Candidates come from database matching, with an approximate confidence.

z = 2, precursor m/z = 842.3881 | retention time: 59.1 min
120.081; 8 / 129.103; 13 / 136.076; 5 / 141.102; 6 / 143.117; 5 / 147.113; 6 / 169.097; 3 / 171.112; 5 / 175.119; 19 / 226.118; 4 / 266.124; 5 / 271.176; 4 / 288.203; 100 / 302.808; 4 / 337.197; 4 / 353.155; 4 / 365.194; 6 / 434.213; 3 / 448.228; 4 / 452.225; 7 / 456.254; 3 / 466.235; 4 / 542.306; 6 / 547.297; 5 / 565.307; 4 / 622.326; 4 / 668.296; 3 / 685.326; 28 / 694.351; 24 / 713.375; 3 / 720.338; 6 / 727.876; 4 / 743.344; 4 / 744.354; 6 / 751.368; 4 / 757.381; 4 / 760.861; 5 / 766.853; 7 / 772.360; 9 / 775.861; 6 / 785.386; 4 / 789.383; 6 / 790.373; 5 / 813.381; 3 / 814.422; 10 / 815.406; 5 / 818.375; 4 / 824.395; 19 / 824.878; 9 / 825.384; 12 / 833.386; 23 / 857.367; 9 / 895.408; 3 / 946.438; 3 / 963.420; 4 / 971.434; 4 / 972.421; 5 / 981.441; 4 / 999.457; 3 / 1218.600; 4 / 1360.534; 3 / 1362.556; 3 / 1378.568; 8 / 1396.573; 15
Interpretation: GLERNDSW[Dioxidation]GSFDLR 90%
PTMs: dioxidation on W8
Formula: C71H106N22O26
Precursor mass error: -1.9 ppm
Share of listed intensity explained: 51%
Bonds covered: 7 of 13
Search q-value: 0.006
From protein: FMR1-interacting protein NUFIP2 (Nufip2, Q5F2E7)
Protein positions: 643-656
Species: Mus musculus
Measured neutral mass: 1682.762 Da
Fragment matches: 175.12 y1 | 288.20 y2 | 694.35 y6 | 999.46 y8 | 171.11 b2 | 456.25 b4 | 685.33 b6 | 772.36 b7 | 1396.57 b12 | 271.18 y2-17 | 981.44 y8-18 | 668.30 b6-17 | 972.42 b8-18 | 1378.57 b12-18 | 143.12 a2 | 833.39 precursor-18^2+ | 120.08 F immonium

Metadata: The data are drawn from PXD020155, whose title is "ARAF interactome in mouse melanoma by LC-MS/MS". The sample was taken from Mus musculus. The protein sample was treated with trypsin for digestion. Instrument: Q Exactive HF-X, HCD.